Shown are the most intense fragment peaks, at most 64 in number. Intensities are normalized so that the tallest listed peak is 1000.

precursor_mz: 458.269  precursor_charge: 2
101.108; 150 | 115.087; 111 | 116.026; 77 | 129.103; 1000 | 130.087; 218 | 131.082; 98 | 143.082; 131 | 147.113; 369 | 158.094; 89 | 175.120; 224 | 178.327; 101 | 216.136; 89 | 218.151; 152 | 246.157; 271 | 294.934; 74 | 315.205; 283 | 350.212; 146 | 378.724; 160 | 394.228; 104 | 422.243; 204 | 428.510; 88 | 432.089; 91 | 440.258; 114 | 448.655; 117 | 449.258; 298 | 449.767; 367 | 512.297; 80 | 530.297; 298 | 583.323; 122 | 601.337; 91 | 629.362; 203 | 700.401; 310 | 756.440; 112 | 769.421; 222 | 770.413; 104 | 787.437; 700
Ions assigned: y1 +K at 147.113 | y2 +A at 218.151 | y3 +P at 315.205 | y6 +GGT at 530.297 | y7 +V at 629.362 | y8 +A at 700.401 | y9 +S at 787.437 | b2 +KS at 216.136 | b7 at 601.337 | b9 +PA at 769.421 | y1-H2O at 129.103 | y1-NH3 at 130.087 | y9-NH3 at 770.413 | b7-H2O at 583.323 | a1 at 101.108 | precursor-H2O^2+ at 449.258
Putative peptide: KSAVGGTPAK
Certainty: 99%
PTMs: none
Molecular formula: C39H70N12O13
Monoisotopic mass: 914.5185 Da
Bond coverage: 7 of 9
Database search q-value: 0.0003
Protein: inorganic diphosphatase (C3Y92_11915, A0A4P6HRG7)
Position in protein: 187-196
Observed mass: 914.523 Da
Residues whose order the peaks leave open: G5-T7

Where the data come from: The sample: material: cells; genotype: wild type; treatment: electron donor: methanol; dose: 20 mM; medium: sulfate basal medium with cobalt and vitamin B12; time: mid-exponential phase. Digestion: trypsin. Precursors were fragmented using HCD; instrument: Orbitrap Exploris 480.